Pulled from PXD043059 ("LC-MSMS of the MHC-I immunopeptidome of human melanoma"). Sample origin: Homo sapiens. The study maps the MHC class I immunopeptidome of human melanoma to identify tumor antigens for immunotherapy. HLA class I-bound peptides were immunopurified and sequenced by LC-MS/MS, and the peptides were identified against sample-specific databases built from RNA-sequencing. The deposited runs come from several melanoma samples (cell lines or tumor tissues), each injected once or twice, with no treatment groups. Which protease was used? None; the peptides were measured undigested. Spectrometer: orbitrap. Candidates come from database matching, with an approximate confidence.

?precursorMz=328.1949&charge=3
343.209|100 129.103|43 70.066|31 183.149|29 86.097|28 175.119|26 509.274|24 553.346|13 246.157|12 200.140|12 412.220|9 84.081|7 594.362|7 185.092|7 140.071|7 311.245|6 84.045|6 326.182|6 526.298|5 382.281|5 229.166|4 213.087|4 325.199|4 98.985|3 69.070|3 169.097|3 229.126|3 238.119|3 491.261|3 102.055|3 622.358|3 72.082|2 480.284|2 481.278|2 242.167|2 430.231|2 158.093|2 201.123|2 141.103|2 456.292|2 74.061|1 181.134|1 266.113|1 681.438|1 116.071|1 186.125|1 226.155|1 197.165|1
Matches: {"ETAKPIPAR": "high"}
Monoisotopic mass: 981.5607 Da
Precursor mass error: +2.2 ppm
Cleavages seen: 6 of 8
From protein: Rab3 GTPase-activating protein catalytic subunit (RAB3GAP1, Q15042)
Protein's organism: Homo sapiens
Stretches of unproven order: E1-A3
Labelled peaks: 175.12 y1, 246.16 y2, 343.21 y3, 456.29 y4, 553.35 y5, 681.44 y6, 430.23 b4, 158.09 y1-NH3, 325.20 y3-H2O, 326.18 y3-NH3, 213.09 b2-H2O, 412.22 b4-H2O, 509.27 b5-H2O, 622.36 b6-H2O, 102.06 a1, 141.10 PA-CO internal, 169.10 PA internal, 200.14 AK internal, 226.16 KP internal, 70.07 immonium P, 74.06 immonium T, 84.05 immonium E-H2O, 84.08 immonium K-NH3, 86.10 immonium L/I